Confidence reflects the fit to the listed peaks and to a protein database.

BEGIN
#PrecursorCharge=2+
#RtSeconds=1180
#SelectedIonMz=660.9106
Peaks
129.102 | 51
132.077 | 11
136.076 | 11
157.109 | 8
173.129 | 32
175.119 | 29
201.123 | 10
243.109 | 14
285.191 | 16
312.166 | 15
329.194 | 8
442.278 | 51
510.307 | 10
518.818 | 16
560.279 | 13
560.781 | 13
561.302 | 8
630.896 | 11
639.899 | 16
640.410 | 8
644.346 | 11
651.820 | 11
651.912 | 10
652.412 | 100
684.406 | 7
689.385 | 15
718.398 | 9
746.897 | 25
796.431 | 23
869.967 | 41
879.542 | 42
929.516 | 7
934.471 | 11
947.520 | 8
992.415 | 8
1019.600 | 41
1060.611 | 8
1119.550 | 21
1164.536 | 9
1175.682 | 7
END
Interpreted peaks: y4 (442.278), b8 (879.542), y9-NH3 (1019.600), y1 (175.119), y9 2+ (518.818), b3 (285.191), y3-NH3 (312.166), y9-NH3 2+ (510.307), y1-H2O (157.109), y3 (329.194), y6 (684.406), y11-NH3 (1175.682)
Suggested sequence: KGVPVRLEIGPR
How sure: high, 90%
PTMs: none
Molecular formula: C59H105N19O15
Calculated monoisotopic mass: 1319.8038 Da
Precursor error: +2.2 ppm
Intensity explained: 33%
Cleavages seen: 5 of 11
Organism: Akkermansia muciniphila
Order taken from the database: K1-V3, P4-R6, L7-E8, G10-P11

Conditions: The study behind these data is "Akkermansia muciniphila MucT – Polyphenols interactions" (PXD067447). The analysed material came from Akkermansia muciniphila ATCC BAA-835. Sample conditions: strain: MucT (ATCC BAA-835); material: cells; medium: basal medium; treatment: vehicle control; time: 12 h. Digestion enzyme: trypsin. The measurements used Orbitrap Exploris 480 as the mass spectrometer and HCD for fragmentation.